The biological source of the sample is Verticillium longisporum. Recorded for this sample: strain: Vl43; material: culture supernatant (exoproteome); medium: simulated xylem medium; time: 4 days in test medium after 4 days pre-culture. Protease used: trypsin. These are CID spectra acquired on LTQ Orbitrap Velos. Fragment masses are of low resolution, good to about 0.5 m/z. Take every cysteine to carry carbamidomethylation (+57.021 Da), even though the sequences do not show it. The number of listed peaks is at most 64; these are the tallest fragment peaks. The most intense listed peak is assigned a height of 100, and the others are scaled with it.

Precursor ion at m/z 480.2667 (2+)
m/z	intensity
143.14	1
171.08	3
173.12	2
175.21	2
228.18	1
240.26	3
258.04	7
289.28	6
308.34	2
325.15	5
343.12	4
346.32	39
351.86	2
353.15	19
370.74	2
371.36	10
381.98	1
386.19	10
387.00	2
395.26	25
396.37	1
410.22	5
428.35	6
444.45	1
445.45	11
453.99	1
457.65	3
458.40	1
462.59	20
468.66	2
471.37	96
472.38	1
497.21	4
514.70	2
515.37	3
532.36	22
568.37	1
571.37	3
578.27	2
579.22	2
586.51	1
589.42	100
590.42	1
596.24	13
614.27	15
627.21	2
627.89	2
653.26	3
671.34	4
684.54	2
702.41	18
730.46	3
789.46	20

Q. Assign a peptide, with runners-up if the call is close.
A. GLSIGSVGNR - 0.99

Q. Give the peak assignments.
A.
y6: 589.42
p-18^2: 471.37
y3: 346.32
y8^2: 395.26
y5: 532.36
y8: 789.46
b4-18: 353.15
y7: 702.41
b7: 614.27
b7-18: 596.24
y4: 445.45
b4: 371.36
y8-18^2: 386.19
y2: 289.28
b5-18: 410.22
b8: 671.34
b6-18: 497.21
b2: 171.08
y6-18: 571.37
b3-18: 240.26
y7^2: 351.86
y6+i: 590.42

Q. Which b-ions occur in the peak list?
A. b2, b4, b7 and b8.